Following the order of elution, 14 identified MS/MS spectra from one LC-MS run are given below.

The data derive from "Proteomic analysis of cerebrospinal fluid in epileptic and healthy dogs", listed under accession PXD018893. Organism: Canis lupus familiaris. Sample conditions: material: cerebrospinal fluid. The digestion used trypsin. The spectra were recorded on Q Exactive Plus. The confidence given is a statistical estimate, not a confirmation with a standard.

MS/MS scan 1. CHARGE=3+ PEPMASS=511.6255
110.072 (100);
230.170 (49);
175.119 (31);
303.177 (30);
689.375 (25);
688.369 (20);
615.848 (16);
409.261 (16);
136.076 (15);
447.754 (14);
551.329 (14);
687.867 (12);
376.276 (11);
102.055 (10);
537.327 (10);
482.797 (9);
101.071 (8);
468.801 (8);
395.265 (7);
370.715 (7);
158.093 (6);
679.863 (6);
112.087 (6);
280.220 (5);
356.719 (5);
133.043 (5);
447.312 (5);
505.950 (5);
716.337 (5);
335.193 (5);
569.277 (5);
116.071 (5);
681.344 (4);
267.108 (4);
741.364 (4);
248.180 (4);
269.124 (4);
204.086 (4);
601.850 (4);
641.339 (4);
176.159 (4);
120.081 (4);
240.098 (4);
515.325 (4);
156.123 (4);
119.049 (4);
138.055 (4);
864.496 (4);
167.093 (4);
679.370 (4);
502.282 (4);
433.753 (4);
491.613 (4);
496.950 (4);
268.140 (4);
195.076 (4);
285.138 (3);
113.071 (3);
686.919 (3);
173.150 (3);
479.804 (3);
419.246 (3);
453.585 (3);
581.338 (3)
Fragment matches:
y1: 175.119
y2: 303.177
y4: 569.277
y4++: 285.138
b3++: 409.261
b4++: 482.797
b5++: 551.329
b6++: 615.848
y1-NH3: 158.093
prec-NH3+++: 505.950
HE internal: 267.108
immonium Q: 101.071
immonium E: 102.055
immonium H: 110.072
immonium R-NH3: 112.087
immonium F: 120.081
tag ion: 230.170
ID: [+229.1629]-K[+229.1629]TEFHEQR
Conf.: 0.98
Other candidates: none in contention
Intensity explained: 53%; Order not fixed by the main ion series: K1-E3

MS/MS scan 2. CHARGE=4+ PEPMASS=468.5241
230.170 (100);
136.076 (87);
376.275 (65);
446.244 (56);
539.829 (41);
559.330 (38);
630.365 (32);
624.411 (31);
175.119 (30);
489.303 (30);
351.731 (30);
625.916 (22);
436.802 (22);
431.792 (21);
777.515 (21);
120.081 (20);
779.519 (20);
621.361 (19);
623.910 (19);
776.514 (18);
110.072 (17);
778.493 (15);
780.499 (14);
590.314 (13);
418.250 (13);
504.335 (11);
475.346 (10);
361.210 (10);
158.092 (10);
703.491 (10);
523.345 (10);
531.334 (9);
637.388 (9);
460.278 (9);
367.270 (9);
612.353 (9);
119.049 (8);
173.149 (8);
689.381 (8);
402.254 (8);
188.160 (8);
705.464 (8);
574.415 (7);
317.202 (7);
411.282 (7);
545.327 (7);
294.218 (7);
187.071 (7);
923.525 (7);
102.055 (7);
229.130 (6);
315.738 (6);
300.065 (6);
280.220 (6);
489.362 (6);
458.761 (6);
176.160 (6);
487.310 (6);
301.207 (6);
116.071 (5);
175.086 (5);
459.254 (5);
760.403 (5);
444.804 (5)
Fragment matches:
y1: 376.275
y2++: 367.270
y3++: 431.792
y4++: 489.303
y5++: 539.829
y6++: 621.361
b1: 317.202
b2: 446.244
b3: 559.330
b4: 630.365
b4-H2O: 612.353
a2: 418.250
a3: 531.334
EK[+229.1629] internal: 487.310
immonium E: 102.055
immonium Y: 136.076
tag ion: 230.170
ID: [+229.1629]-SEIAYTDEK[+229.1629]K[+229.1629]
Conf.: 0.99
Other candidates: none in contention
Intensity explained: 51%; Order not fixed by the main ion series: none

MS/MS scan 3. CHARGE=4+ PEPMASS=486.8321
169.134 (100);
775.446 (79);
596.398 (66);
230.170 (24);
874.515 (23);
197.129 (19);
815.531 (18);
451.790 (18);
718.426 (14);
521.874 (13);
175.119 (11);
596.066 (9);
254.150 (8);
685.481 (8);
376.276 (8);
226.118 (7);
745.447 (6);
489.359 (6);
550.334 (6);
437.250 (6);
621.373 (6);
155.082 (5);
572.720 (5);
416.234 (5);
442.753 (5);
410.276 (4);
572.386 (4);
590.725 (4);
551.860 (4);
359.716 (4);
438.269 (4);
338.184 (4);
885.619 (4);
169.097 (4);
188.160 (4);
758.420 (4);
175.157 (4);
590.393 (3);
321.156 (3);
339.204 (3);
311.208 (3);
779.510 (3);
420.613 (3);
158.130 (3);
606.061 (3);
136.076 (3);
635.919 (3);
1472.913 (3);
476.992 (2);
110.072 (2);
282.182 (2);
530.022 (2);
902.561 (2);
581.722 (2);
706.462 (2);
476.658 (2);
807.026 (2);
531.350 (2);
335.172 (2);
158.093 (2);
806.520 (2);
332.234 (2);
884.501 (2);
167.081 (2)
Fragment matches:
y1: 376.276
y2: 489.359
y4: 685.481
y5++: 521.874
b4++: 451.790
b5+++: 420.613
tag ion: 230.170
ID: [+229.1629]-TK[+229.1629]VDK[+229.1629]PVLK[+229.1629]
Conf.: 0.90
Other candidates: none in contention
Intensity explained: 14%; Order not fixed by the main ion series: T1-D4, P6-V7

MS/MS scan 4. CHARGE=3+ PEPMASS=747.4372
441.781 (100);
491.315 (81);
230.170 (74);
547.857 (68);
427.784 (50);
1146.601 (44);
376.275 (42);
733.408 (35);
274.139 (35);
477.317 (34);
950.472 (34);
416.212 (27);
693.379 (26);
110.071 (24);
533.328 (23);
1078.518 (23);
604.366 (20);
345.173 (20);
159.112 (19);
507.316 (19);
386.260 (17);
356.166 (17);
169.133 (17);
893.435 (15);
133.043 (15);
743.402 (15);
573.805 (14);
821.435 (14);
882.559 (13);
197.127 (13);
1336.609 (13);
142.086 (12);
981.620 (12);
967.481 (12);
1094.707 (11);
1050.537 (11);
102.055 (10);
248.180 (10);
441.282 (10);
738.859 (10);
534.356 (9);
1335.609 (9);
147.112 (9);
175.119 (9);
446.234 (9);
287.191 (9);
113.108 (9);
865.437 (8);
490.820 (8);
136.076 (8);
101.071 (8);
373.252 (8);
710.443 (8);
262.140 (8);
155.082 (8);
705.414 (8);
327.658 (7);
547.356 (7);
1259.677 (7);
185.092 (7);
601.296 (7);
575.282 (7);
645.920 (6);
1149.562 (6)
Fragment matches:
y1: 376.275
y2: 507.316
y4: 693.379
y5: 821.435
y6: 950.472
y8: 1146.601
y8++: 573.805
y9: 1259.677
b3++: 373.252
b4: 882.559
b4++: 441.781
b5: 981.620
b5++: 491.315
b6: 1094.707
b6++: 547.857
b8++: 645.920
b9++: 710.443
PV-CO internal: 169.133
PV internal: 197.127
immonium Q: 101.071
immonium E: 102.055
immonium H: 110.071
tag ion: 230.170
ID: [+229.1629]-K[+229.1629]GTHVLPVEQGEMK[+229.1629]
Conf.: 0.99
Other candidates: none in contention
Intensity explained: 52%; Protein's organism: Canis lupus; Order not fixed by the main ion series: K1-T3, P7-V8, G11-E12

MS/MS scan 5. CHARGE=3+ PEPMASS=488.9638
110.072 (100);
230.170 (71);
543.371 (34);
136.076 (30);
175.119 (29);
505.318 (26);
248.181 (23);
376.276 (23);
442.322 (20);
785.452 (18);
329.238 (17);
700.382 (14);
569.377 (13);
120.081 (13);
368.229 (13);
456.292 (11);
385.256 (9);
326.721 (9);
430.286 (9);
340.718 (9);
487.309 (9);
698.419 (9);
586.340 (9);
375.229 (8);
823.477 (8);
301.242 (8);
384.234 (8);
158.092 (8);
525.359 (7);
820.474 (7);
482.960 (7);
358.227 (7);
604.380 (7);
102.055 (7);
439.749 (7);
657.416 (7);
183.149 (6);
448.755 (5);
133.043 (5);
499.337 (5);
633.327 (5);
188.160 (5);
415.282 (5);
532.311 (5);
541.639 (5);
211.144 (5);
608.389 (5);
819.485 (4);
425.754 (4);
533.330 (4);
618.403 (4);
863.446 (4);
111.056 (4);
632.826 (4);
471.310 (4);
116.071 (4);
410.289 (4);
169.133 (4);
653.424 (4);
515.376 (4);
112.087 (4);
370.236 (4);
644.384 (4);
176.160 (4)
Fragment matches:
y1: 175.119
y3: 385.256
y4: 456.292
y5: 569.377
y6: 698.419
y7: 785.452
b1: 329.238
b2: 442.322
b3: 543.371
b4++: 340.718
b5++: 384.234
b6++: 448.755
y1-NH3: 158.092
y3-NH3: 368.229
b3-H2O: 525.359
b5-H2O++: 375.229
b6-H2O++: 439.749
a1: 301.242
a3: 515.376
prec-H2O+++: 482.960
PL-CO internal: 183.149
PL internal: 211.144
immonium E: 102.055
immonium H: 110.072
immonium R-NH3: 112.087
tag ion: 230.170
ID: [+229.1629]-VLTHSELAPLR
Conf.: 0.99
Other candidates: none in contention
Intensity explained: 59%; Protein's organism: Canis lupus; Order not fixed by the main ion series: P9-L10

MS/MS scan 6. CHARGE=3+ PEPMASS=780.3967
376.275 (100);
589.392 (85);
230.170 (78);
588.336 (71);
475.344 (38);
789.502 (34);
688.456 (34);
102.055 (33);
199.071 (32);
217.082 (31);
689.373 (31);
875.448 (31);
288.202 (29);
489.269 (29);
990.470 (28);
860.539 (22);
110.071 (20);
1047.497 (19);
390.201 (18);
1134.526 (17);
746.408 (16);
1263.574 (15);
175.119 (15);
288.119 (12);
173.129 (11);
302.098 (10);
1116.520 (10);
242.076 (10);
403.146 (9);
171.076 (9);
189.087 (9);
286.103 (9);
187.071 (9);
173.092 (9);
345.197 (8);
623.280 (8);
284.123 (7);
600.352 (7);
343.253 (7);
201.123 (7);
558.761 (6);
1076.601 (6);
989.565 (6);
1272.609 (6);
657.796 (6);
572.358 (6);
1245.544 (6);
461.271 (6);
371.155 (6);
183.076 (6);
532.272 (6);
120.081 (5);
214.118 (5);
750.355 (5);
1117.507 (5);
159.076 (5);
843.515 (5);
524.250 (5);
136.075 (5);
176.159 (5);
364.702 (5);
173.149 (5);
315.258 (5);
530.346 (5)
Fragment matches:
y1: 376.275
y2: 475.344
y3: 589.392
y4: 688.456
y5: 789.502
y6: 860.539
b1: 390.201
b2: 489.269
b3: 588.336
b5: 746.408
b6: 875.448
b7: 990.470
b8: 1047.497
b9: 1134.526
b10: 1263.574
y3-NH3: 572.358
y6-NH3: 843.515
b9-H2O: 1116.520
a2: 461.271
TG internal: 159.076
AT internal: 173.092
VT-CO internal: 173.129
GE internal: 187.071
SE-CO internal: 189.087
SE-H2O internal: 199.071
VT internal: 201.123
VN internal: 214.118
SE internal: 217.082
TGE internal: 288.119
GED internal: 302.098
TGED internal: 403.146
immonium E: 102.055
tag ion: 230.170
ID: [+229.1629]-C[+57.0215]VVTGEDGSESEATVNVK[+229.1629]
Conf.: 0.99
Other candidates: none in contention
Intensity explained: 76%; Order not fixed by the main ion series: T4-G5, S11-E12

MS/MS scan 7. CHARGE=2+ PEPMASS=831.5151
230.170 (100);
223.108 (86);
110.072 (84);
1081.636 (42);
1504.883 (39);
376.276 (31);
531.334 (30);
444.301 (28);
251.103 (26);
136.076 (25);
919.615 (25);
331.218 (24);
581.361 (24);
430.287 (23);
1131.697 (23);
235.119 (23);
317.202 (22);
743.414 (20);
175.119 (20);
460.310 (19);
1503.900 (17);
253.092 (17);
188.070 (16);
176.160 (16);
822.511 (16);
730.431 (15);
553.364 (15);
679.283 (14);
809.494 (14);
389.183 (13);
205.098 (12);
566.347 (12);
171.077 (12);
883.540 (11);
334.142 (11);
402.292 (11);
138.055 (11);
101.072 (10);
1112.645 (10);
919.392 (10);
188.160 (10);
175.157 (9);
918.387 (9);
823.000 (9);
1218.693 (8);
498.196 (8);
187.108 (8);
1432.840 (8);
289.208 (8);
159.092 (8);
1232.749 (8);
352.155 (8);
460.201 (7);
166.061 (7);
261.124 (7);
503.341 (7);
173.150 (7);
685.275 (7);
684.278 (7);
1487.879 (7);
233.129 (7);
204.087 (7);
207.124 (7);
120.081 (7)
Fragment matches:
y1: 376.276
y3: 919.615
y5: 1131.697
y5++: 566.347
y6: 1232.749
b1: 317.202
b2: 430.287
b3: 531.334
b5: 743.414
a1: 289.208
a2: 402.292
a3: 503.341
prec-H2O++: 822.511
prec-NH3++: 823.000
immonium W: 159.092
tag ion: 230.170
ID: [+229.1629]-SLTPDK[+229.1629]WK[+229.1629]
Conf.: 0.95
Other candidates: none in contention
Intensity explained: 30%; Order not fixed by the main ion series: P4-D5, K6-W7

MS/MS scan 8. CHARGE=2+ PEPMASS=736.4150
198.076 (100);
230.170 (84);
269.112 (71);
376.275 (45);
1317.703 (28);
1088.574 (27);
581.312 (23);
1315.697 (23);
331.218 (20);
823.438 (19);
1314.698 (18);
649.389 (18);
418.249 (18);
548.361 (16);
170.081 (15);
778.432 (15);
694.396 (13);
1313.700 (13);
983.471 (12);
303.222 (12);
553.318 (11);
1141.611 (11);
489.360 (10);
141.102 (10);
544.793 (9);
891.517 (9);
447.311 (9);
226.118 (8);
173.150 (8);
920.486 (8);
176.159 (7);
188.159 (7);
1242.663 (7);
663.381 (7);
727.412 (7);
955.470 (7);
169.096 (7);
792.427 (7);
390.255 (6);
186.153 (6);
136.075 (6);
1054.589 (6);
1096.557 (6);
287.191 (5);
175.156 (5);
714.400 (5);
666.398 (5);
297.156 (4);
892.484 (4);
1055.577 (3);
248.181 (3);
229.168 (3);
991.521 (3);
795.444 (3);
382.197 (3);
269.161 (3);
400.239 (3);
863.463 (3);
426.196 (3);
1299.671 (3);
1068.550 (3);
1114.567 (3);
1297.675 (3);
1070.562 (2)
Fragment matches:
y1: 376.275
y2: 489.360
y3: 649.389
y4: 778.432
y5: 891.517
y6: 1054.589
y7: 1141.611
b1: 331.218
b2: 418.249
b3: 581.312
b4: 694.396
b5: 823.438
b6: 983.471
b7: 1096.557
b2-H2O: 400.239
a1: 303.222
a2: 390.255
a3: 553.318
a4: 666.398
a5: 795.444
a6: 955.470
prec-H2O++: 727.412
immonium Y: 136.075
tag ion: 230.170
ID: [+229.1629]-TSYLEC[+57.0215]IK[+229.1629]
Conf.: 0.99
Other candidates: none in contention
Intensity explained: 44%; Order not fixed by the main ion series: none

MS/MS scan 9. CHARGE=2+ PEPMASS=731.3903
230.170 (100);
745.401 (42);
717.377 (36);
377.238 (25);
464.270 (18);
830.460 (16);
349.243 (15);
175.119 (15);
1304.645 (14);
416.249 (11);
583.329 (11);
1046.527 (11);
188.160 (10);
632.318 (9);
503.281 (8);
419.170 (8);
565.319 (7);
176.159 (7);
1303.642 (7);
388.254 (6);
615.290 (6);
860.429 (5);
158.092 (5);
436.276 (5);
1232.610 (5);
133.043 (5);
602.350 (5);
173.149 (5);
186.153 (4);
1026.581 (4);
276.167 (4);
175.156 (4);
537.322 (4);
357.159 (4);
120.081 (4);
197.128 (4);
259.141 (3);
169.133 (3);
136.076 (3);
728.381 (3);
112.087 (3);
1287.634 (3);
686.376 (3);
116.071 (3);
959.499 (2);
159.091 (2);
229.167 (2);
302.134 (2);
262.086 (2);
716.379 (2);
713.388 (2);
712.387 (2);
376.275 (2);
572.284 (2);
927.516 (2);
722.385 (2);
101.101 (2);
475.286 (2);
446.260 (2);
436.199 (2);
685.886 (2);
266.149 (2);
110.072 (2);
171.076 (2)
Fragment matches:
y1: 175.119
y2: 276.167
y3: 436.199
y5: 632.318
y6: 745.401
y7: 860.429
y8: 959.499
y9: 1046.527
b1: 416.249
b2: 503.281
b3: 602.350
b4: 717.377
b5: 830.460
b6: 927.516
b7: 1026.581
y1-NH3: 158.092
y2-NH3: 259.141
y3-NH3: 419.170
y5-NH3: 615.290
y6-NH3: 728.381
a1: 388.254
a2: 475.286
prec-H2O++: 722.385
PV-CO internal: 169.133
PV internal: 197.128
C[+57.0215]T internal: 262.086
SVD internal: 302.134
PVC[+57.0215] internal: 357.159
immonium R-NH3: 112.087
immonium C(cam): 133.043
immonium W: 159.091
tag ion: 230.170
ID: [+229.1629]-WSVDLPVC[+57.0215]TR
Conf.: 0.99
Other candidates: none in contention
Intensity explained: 65%; Protein's organism: Canis lupus; Order not fixed by the main ion series: none

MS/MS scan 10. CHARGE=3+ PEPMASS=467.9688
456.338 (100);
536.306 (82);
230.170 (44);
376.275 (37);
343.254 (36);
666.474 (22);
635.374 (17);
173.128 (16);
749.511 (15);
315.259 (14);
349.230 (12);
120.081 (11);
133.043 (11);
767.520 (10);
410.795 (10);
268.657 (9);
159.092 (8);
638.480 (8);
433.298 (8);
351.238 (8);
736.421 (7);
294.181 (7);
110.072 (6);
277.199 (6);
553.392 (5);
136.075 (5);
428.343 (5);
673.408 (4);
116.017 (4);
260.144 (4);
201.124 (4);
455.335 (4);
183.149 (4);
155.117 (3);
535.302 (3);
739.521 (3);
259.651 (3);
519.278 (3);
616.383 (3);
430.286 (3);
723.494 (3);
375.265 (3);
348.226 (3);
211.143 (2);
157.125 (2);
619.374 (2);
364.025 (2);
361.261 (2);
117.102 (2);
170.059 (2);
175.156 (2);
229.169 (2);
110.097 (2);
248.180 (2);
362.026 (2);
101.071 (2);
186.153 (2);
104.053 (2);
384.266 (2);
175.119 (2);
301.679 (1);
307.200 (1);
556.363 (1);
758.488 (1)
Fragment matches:
y1: 376.275
y2: 536.306
y2++: 268.657
y3: 635.374
y4: 736.421
b1: 343.254
b2: 456.338
b3: 553.392
b4: 666.474
b5: 767.520
y2-NH3: 519.278
y2-NH3++: 260.144
b5-H2O: 749.511
a1: 315.259
a2: 428.343
a4: 638.480
TV-CO internal: 173.128
LP-CO internal: 183.149
TV internal: 201.124
LP internal: 211.143
immonium C(cam): 133.043
tag ion: 230.170
ID: [+229.1629]-ILPLTVC[+57.0215]K[+229.1629]
Conf.: 0.99
Other candidates: none in contention
Intensity explained: 75%; Order not fixed by the main ion series: none

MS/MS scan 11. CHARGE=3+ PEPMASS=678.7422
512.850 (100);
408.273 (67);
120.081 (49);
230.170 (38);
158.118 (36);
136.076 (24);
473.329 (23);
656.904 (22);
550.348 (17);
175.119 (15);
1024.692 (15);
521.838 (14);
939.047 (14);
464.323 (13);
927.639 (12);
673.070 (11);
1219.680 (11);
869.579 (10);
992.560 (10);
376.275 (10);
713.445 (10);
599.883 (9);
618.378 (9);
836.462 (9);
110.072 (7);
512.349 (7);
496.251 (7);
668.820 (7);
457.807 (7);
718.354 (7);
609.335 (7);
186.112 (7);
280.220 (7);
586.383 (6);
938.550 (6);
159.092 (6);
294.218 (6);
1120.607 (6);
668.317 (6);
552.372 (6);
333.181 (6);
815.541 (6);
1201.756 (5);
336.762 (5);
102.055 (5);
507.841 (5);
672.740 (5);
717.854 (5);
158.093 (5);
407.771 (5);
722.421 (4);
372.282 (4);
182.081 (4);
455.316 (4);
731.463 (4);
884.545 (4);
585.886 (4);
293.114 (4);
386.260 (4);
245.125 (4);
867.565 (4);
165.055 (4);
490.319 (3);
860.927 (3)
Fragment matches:
y1: 175.119
y4: 496.251
y5: 609.335
y6: 722.421
y7: 836.462
y9: 992.560
y10: 1120.607
y11: 1219.680
b1++: 294.218
b3: 815.541
b3++: 408.273
b4++: 457.807
b5++: 521.838
b6++: 550.348
b7++: 599.883
b8++: 656.904
b9++: 713.445
y1-NH3: 158.093
y2-NH3: 245.125
prec-H2O+++: 672.740
prec-NH3+++: 673.070
immonium F: 120.081
tag ion: 230.170
ID: [+229.1629]-K[+229.1629]IDVQGVNLLFSSR
Conf.: 0.99
Other candidates: none in contention
Intensity explained: 44%; Order not fixed by the main ion series: I2-D3, F11-S13

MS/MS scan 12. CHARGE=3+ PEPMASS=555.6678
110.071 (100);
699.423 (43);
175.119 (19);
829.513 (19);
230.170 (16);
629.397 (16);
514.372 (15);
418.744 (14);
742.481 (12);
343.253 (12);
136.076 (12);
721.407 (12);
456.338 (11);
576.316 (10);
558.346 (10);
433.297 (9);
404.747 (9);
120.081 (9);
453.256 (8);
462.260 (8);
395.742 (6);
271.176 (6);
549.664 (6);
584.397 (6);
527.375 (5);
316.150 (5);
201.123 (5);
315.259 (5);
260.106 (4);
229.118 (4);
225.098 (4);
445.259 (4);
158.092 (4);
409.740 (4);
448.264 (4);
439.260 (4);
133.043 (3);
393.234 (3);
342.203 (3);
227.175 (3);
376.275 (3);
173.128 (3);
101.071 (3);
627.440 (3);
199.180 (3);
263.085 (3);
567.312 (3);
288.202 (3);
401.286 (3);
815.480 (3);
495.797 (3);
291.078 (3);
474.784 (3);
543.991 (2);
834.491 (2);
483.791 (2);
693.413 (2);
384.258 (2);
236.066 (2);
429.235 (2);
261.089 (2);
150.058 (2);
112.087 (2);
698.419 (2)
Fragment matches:
y1: 175.119
y2: 288.202
y3: 401.286
y4: 514.372
y5: 629.397
y6: 742.481
y7: 829.513
y8++: 483.791
b1: 343.253
b2: 456.338
b3: 527.375
b4: 584.397
b5: 699.423
b6++: 418.744
b7++: 462.260
b9++: 576.316
y1-NH3: 158.092
y2-NH3: 271.176
y3-NH3: 384.258
y8-H2O++: 474.784
b6-H2O++: 409.740
b7-H2O++: 453.256
b9-H2O++: 567.312
a1: 315.259
prec-H2O+++: 549.664
SI-CO internal: 173.128
LL-CO internal: 199.180
SI internal: 201.123
HS internal: 225.098
LL internal: 227.175
ID internal: 229.118
SID internal: 316.150
IDL internal: 342.203
SIDL internal: 429.235
immonium H: 110.071
immonium R-NH3: 112.087
tag ion: 230.170
ID: [+229.1629]-LLAGDHSIDLLLR
Conf.: 0.99
Other candidates: none in contention
Intensity explained: 76%; Protein's organism: Canis lupus; Order not fixed by the main ion series: none

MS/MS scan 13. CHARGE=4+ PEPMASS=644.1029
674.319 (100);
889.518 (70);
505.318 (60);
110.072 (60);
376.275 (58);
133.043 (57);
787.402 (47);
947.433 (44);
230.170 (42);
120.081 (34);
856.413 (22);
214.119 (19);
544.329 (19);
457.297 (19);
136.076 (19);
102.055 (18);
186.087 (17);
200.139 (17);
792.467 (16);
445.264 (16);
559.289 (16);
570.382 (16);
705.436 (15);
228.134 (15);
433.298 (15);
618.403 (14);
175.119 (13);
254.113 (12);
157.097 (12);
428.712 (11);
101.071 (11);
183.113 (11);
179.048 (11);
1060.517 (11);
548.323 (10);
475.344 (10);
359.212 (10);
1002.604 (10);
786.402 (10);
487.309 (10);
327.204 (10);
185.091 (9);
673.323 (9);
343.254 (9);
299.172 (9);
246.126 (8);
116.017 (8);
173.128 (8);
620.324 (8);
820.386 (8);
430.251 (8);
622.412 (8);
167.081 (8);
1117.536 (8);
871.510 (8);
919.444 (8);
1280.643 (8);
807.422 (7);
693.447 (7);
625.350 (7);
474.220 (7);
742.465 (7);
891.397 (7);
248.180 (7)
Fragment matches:
y1: 376.275
y2: 505.318
y3: 618.403
y4: 705.436
y5: 792.467
y6: 889.518
y6++: 445.264
y7: 1002.604
b1: 359.212
b2: 430.251
b3: 559.289
b4: 674.319
b5: 787.402
b6: 947.433
b7: 1060.517
b8: 1117.536
y2-H2O: 487.309
y6-H2O: 871.510
a6: 919.444
PS-CO internal: 157.097
PS-H2O internal: 167.081
PS internal: 185.091
GQ internal: 186.087
QV-CO internal: 200.139
VN internal: 214.119
QV internal: 228.134
IGQ internal: 299.172
VNI internal: 327.204
immonium Q: 101.071
immonium E: 102.055
immonium C(cam): 133.043
tag ion: 230.170
ID: [+229.1629]-EAEDIC[+57.0215]IGQVNILPSSIEK[+229.1629]
Conf.: 0.99
Other candidates: none in contention
Intensity explained: 65%; Protein's organism: Canis lupus; Order not fixed by the main ion series: Q9-I12

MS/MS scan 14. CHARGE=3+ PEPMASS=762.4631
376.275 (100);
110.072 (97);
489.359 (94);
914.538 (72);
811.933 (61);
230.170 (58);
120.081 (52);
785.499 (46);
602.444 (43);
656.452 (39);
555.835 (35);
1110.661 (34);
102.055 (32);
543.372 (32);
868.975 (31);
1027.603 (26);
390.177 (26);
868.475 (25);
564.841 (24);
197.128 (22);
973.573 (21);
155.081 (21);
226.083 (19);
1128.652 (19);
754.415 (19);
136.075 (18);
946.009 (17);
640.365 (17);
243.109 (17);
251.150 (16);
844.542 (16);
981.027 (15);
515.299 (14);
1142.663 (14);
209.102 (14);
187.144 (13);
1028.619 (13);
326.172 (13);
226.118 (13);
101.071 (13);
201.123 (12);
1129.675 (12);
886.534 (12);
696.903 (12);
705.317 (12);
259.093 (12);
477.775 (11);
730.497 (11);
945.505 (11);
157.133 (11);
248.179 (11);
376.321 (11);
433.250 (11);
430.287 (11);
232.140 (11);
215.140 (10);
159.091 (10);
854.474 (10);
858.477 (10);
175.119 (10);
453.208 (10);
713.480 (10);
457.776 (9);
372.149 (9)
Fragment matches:
y1: 376.275
y2: 489.359
y3: 602.444
y4: 730.497
y5: 844.542
y6: 973.573
b2: 430.287
b3: 543.372
b4: 656.452
b5: 785.499
b6: 914.538
b8: 1128.652
y4-NH3: 713.480
y7-NH3: 1027.603
b8-H2O: 1110.661
ENQ internal: 372.149
immonium Q: 101.071
immonium E: 102.055
tag ion: 230.170
ID: [+229.1629]-LSLLEELTLAENQLLK[+229.1629]
Conf.: 0.99
Other candidates: none in contention
Intensity explained: 45%; Order not fixed by the main ion series: L1-S2, L7-T8, L9-A10